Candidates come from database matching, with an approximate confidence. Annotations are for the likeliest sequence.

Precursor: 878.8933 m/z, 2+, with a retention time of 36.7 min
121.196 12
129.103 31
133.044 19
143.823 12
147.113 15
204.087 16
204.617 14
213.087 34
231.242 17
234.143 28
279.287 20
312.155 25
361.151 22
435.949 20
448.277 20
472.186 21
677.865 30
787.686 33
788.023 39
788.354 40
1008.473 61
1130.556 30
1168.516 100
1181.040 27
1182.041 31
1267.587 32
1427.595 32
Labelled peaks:
147.11 → y1
234.14 → y2
448.28 → y4
1008.47 → y9
1168.52 → y10
1267.59 → y11
1427.60 → y12
129.10 → y1-H2O
213.09 → b2-H2O
312.16 → b3-H2O
472.19 → b4-H2O
133.04 → C(cam) immonium
Assignment: ETVC[+57.0215]VC[+57.0215]ASC[+57.0215]NQTLSK - 99%
Chemical formula: C68H117N21O27S3; Calculated monoisotopic mass: 1755.7590 Da; Error: +7.4 ppm; Cleavages seen: 7 of 14; From protein: Protrudin (Zfyve27, Q3TXX3); Measured neutral mass: 1755.772 Da

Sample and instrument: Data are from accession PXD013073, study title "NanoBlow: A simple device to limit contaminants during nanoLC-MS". The sample is from Mus musculus. Recorded for this sample: material: brain tryptic digest; dose: 100 ng peptide injected. Proteolytic enzyme: trypsin. The spectra come from Q Exactive, and fragmentation was by HCD.